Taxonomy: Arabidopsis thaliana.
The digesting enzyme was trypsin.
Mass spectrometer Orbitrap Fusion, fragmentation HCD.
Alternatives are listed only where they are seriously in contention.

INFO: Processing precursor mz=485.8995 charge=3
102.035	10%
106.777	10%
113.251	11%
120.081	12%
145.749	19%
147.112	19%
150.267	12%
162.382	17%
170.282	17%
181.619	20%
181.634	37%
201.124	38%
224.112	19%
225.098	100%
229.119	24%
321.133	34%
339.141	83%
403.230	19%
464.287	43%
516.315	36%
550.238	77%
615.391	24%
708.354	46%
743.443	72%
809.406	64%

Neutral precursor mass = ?
With 1.00728 as the proton mass, (m/z − 1.00728) × 3 = 1454.677 Da.

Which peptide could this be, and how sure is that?
SHNPGGPTEDFGIK (0.99)

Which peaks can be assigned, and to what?
y1+: 147.112
y4+: 464.287
y6+: 708.354
y7+: 809.406
b2+: 225.098
b3+: 339.141
b6+: 550.238
b3-H2O+: 321.133
imm F: 120.081

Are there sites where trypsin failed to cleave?
It has none.

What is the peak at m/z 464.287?
That's y4+ at m/z 464.287, in other words the last 4 residues (FGIK), charge 1+.

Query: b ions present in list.
b2, b3 and b6.

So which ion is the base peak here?
m/z 225.098, ion b2+, the first 2 residues (SH), charge 1+.